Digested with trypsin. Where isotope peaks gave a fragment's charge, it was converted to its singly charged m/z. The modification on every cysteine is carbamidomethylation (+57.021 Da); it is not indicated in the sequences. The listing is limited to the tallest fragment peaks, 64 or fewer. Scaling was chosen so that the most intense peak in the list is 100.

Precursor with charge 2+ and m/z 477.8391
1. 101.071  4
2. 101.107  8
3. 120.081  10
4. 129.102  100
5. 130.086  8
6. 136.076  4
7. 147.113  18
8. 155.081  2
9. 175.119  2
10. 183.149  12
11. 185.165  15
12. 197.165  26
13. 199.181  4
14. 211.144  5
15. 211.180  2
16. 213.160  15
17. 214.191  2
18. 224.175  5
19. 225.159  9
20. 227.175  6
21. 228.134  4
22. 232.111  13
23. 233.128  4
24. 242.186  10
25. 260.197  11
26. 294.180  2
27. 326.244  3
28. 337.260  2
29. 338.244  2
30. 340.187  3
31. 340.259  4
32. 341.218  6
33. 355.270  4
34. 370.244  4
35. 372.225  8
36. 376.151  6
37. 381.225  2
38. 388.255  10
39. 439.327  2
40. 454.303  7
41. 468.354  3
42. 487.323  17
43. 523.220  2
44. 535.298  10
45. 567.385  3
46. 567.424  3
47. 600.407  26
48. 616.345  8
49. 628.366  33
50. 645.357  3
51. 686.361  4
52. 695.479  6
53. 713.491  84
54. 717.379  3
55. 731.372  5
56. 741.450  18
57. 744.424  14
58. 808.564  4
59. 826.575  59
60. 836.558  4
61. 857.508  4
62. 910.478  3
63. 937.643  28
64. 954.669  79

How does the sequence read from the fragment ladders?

The 2+ precursor ion, m/z 477.8391, has neutral mass 953.664 Da.

The y ions, taken from the C-terminus, build up from water plus a proton (19.018):
y1 147.113: +128.095 = K
y2 260.197: +113.084 = L/I
y3 388.255: +128.058 = Q
y4 487.323: +99.068 = V
y5 600.407: +113.084 = L/I
y6 713.491: +113.084 = L/I
y7 826.575: +113.084 = L/I
Interval from the last y ion to the full peptide (MH+): 128.10 = K

b series | from N-terminus | start H+ (1.007):
b2 242.186: +241.179 = perhaps K + L/I (order unknown)
b3 355.270: +113.084 = L/I
b4 468.354: +113.084 = L/I
b5 567.424: +99.070 = V
b6 695.479: +128.055 = Q
b7 808.564: +113.085 = L/I
Taking water and the last b ion from MH+ leaves 128.10 = K

With a calculated mass of 953.664 Da, KLLLVQLK is the matched peptide. The mass differences alone cannot distinguish L from I.

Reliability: 0.99
Annotated peaks:
101.071,imm. Q
101.107,a1
129.102,y1-H2O
130.086,y1-NH3
147.113,y1
214.191,a2
224.175,b2-H2O
225.159,b2-NH3
242.186,b2
260.197,y2
326.244,internal-LLV
337.260,b3-H2O
338.244,b3-NH3
340.259,internal-LLL
341.218,internal-LVQ
355.270,b3
370.244,y3-H2O
388.255,y3
439.327,internal-LLLV
454.303,internal-LLVQ
468.354,b4
487.323,y4
567.424,b5
600.407,y5
695.479,b6
713.491,y6
808.564,b7
826.575,y7
954.669,parent